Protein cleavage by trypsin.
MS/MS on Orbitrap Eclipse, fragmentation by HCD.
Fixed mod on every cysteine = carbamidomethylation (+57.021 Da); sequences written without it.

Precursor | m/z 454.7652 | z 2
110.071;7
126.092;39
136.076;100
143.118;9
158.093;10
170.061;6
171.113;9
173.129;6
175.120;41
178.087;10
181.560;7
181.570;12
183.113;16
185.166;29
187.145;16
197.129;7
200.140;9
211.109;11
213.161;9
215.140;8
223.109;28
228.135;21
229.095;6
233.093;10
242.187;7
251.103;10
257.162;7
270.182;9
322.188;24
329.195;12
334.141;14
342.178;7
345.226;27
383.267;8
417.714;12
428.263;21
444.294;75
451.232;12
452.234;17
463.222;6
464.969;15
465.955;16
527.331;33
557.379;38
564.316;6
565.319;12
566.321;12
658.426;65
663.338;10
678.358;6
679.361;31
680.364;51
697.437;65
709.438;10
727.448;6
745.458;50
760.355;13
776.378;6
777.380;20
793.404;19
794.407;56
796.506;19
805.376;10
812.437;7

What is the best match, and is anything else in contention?
YSTIVAVR
Est. probability: 99%
Also possible: -

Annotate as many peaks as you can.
{"136.076": "immonium Y", "158.093": "y1-NH3", "175.120": "y1", "223.109": "a2", "233.093": "b2-H2O", "251.103": "b2", "257.162": "y2-NH3", "270.182": "int. VAV", "334.141": "b3-H2O", "345.226": "y3", "383.267": "int. IVAV", "444.294": "y4", "557.379": "y5", "658.426": "y6", "727.448": "y7-H2O", "745.458": "y7"}

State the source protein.
Lysophospholipase NTE1 (NTE1, Q04958), residues 1034 to 1041.

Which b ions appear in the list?
b2.

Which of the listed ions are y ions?
y1, y3, y4, y5, y6 and y7.